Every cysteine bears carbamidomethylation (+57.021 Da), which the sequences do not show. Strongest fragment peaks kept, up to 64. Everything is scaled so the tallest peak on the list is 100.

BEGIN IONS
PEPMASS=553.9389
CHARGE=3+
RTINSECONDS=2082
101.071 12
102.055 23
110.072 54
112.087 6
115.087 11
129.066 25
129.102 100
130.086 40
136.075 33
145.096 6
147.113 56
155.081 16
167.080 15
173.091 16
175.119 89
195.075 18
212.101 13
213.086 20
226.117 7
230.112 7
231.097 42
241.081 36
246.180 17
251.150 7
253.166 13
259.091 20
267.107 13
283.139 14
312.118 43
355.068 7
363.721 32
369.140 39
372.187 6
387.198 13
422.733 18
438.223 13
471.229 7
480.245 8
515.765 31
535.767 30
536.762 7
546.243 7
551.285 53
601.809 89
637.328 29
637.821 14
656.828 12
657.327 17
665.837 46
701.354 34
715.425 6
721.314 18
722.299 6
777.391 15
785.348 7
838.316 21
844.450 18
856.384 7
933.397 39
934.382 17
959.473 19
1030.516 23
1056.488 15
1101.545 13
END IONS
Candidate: EEAGATAADEGRGQAVK, confident
Mods: none
Calculated monoisotopic mass: 1658.7860 Da
Precursor mass error: +5.3 ppm
Cleavages seen: 11 of 16
Organism: Homo sapiens
Order not shown by the fragments: G11-A15
Peaks accounted for: y1-H2O at 129.102; y12²⁺ at 601.809; y1 at 147.113; y11²⁺ at 551.285; y14²⁺ at 665.837; b3-H2O at 312.118; a2 at 231.097; y1-NH3 at 130.086; b4-H2O at 369.140; b2-H2O at 241.081; y15²⁺ at 701.354; y10²⁺ at 515.765; y13²⁺ at 637.328; int(AG) at 129.066; y10 at 1030.516; a1 at 102.055; b2 at 259.091; y9 at 959.473; y8 at 844.450; y8²⁺ at 422.733; y2 at 246.180; y14-NH3²⁺ at 657.327; int(AT-H2O) at 155.081; int(AT) at 173.091; int(GAT-H2O) at 212.101; y11 at 1101.545; Q immonium at 101.071; y14-H2O²⁺ at 656.828; y9²⁺ at 480.245; int(GAT) at 230.112; y7 at 715.425; int(AT-CO) at 145.096; R-NH3 immonium at 112.087

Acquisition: Sampled organism(s): Homo sapiens. Cleavage enzyme: trypsin. How were the ions fragmented? By HCD.